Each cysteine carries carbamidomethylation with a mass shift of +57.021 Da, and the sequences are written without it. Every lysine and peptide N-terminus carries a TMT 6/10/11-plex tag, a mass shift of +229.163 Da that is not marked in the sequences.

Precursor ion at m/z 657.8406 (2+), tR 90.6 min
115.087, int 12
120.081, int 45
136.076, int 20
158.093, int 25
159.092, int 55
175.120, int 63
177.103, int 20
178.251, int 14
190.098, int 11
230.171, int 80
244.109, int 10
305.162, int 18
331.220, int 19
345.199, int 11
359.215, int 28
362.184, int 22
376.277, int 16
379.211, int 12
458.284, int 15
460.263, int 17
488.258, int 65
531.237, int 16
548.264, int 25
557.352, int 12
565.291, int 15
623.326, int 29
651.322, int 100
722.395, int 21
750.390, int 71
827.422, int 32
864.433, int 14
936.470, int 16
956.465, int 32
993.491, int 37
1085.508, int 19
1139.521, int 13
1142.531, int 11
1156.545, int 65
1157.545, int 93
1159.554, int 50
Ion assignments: 175.120 = y1 +R, 379.211 = y3 +GF, 565.291 = y4 +W, 827.422 = y6 +YV, 956.465 = y7 +E, 359.215 = b1 +E, 488.258 = b2 +E, 651.322 = b3 +Y, 750.390 = b4 +V, 936.470 = b5 +W, 993.491 = b6 +G, 158.093 = y1-NH3, 305.162 = y2-NH3, 362.184 = y3-NH3, 548.264 = y4-NH3, 331.220 = a1, 460.263 = a2, 623.326 = a3, 722.395 = a4, 244.109 = WG internal, 120.081 = imm F, 136.076 = imm Y, 159.092 = imm W, 230.171 = intact tag
Ranked matches:
* EEYVWGFR 0.99
Mods: only the fixed ones; Theoretical neutral mass: 1313.6607 Da; Backbone bonds with an ion: 7 of 7; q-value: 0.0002; Source protein: Aminotransferase class I and II (Dhaf_2948, B8FYP8); Position in protein: 272-279; Taxon: Desulfitobacterium hafniense; Observed mass: 1313.667 Da

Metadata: organism=Desulfitobacterium hafniense DCB-2. Recorded for this sample: strain: DCB-2; material: cells; extract: OFF-Gel peptide fraction; fraction: 02. The peptides result from digestion with trypsin. Spectra were recorded on Orbitrap Fusion Lumos using HCD fragmentation.